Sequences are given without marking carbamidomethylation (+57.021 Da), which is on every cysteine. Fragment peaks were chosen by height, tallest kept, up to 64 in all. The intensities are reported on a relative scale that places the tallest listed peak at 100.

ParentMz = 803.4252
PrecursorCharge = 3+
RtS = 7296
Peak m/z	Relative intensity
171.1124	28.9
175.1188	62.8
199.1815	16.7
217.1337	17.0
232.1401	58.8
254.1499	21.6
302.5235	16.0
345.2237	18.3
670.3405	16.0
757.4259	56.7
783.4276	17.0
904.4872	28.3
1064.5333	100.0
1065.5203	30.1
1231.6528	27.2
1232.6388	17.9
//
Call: AVLDDRLPFFGICFGNQLLGR - 0.99
Modifications: only the fixed ones; Theoretical neutral mass: 2407.2471 Da; Intensity explained: 78%; Bond coverage: 10 of 20; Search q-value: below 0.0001
Fragment annotation: {"171.1124": "b2", "175.1188": "y1", "232.1401": "y2", "345.2237": "y3", "670.3405": "b6", "757.4259": "y7", "783.4276": "b7", "904.4872": "y8", "1064.5333": "y9", "1231.6528": "b11"}

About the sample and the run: Sample: Microbacterium sp. LEw-1055. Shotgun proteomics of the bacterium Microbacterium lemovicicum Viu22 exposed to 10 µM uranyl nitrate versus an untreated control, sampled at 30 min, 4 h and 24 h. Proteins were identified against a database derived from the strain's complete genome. Recorded for this sample: strain: Viu22. For digestion, trypsin was used. Instrument used: Q Exactive HF.